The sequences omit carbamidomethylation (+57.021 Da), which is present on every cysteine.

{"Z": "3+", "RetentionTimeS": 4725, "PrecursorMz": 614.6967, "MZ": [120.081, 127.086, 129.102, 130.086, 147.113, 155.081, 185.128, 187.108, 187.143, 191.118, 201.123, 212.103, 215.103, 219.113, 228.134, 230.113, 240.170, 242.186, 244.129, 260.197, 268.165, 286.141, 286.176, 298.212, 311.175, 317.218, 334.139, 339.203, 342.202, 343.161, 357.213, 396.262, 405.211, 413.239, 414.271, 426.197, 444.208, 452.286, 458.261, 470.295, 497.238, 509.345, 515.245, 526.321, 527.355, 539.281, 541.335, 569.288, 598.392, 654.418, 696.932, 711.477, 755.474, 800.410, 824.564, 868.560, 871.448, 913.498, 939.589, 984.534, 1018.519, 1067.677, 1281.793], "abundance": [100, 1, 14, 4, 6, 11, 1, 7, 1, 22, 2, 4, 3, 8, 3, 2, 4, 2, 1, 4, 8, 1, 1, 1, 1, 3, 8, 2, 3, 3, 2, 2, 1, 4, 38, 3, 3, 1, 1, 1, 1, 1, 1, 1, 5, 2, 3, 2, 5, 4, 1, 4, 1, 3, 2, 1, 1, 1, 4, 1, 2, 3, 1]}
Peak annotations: immonium F at 120.081; internal PG-CO at 127.086; y1-H2O at 129.102; y1-NH3 at 130.086; y1 at 147.113; internal PG at 155.081; internal LA at 185.128; internal DV-CO at 187.108; a2 at 191.118; internal QT-H2O at 212.103; internal DV at 215.103; b2 at 219.113; internal VQ at 228.134; internal QT at 230.113; y2-H2O at 242.186; internal KD at 244.129; y2 at 260.197; internal LPG at 268.165; internal ADV at 286.141; internal ILA at 298.212; y3 at 317.218; b3 at 334.139; internal ALPG at 339.203; internal DIL at 342.202; internal DVQ at 343.161; internal LKD at 357.213; y4-H2O at 396.262; internal DILA at 413.239; y4 at 414.271; internal DVQT at 444.208; internal TLKD at 458.261; y9^2+ at 470.295; y5 at 527.355; y6 at 598.392; y13-NH3^2+ at 696.932; y7 at 711.477; y8 at 824.564; y9 at 939.589; b9 at 1018.519; y10 at 1067.677
Putative peptide: FADVQTLKDILALPGIK 99%
Modified residues: none | Formula: C86H144N20O24 | Monoisotopic mass: 1841.0662 Da | Explained intensity: 88% | Bonds covered: 12 of 16 | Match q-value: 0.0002 | Source protein: Ankyrin repeat protein (TDE_2693, Q73J83) | Protein's organism: Treponema denticola | Neutral mass: 1841.068 Da

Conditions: Species: Treponema denticola ATCC 35405. Proteins were proteolysed with trypsin. Measured on Q Exactive.